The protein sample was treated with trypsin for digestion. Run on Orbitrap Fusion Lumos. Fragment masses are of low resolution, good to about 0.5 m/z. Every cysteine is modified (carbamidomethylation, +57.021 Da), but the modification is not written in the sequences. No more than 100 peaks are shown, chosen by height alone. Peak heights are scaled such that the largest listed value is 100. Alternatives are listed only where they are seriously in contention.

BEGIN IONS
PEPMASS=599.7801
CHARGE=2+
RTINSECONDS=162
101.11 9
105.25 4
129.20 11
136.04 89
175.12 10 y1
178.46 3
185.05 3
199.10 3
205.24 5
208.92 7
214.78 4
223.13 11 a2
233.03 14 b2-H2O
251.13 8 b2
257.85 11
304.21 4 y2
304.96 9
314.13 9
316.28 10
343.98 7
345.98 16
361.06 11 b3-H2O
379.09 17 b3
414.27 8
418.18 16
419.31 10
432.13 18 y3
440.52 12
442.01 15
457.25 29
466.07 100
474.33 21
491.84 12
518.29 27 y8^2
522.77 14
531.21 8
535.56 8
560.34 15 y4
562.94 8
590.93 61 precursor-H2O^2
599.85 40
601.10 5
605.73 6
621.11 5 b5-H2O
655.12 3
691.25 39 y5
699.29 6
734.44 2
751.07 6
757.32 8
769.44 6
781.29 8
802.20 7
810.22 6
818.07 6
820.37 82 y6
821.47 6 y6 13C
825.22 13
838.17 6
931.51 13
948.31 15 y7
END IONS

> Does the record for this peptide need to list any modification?
Nope.

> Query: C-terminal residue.
That is arginine (R).

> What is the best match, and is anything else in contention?
YSQEMKQER (prob. 0.99)

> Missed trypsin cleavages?
The count is 1, after K6.

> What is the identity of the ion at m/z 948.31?
It is y7 at m/z 948.31: the last 7 residues (QEMKQER), charge 1+.